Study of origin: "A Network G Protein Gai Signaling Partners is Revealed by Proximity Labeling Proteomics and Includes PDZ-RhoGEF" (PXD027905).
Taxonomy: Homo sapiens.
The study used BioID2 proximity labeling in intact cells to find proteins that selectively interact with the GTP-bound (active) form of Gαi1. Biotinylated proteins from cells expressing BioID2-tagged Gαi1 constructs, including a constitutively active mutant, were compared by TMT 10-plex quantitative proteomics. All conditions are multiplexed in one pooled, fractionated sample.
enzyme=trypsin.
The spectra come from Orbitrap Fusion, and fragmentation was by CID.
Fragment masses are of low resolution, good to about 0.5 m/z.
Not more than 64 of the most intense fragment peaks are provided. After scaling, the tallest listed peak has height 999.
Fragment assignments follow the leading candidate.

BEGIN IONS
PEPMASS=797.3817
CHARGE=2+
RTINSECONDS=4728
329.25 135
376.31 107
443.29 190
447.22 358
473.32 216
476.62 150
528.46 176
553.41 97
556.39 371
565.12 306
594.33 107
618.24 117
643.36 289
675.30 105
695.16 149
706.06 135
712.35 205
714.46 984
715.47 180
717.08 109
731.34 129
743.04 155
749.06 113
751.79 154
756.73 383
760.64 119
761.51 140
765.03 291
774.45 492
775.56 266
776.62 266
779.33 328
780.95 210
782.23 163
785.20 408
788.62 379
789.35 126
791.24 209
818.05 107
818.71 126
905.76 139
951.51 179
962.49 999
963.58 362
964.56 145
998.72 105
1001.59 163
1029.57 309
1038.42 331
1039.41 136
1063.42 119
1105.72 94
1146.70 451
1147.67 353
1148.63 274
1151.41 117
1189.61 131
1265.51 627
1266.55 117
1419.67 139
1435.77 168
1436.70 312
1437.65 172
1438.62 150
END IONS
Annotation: 329.25 is b1; 443.29 is b2; 528.46 is a3; 556.39 is b3; 565.12 is y4; 643.36 is b4; 788.62 is precursor-H2O²⁺; 791.24 is y6; 1029.57 is b7; 1038.42 is y8; 1039.41 is y8 M+1; 1151.41 is y9; 1189.61 is b8; 1265.51 is y10; 1266.55 is y10 M+1; 1419.67 is b10
Suggested sequence: [+229.1629]-VNISC[+57.0215]PEC[+57.0215]TER (very high)
Calculated mass: 1592.7490 Da; Precursor mass error: -0.1 ppm; Explained intensity: 26%; Protein match: E3 ubiquitin-protein ligase RNF19A (RNF19A, Q9NV58); Taxon: Homo sapiens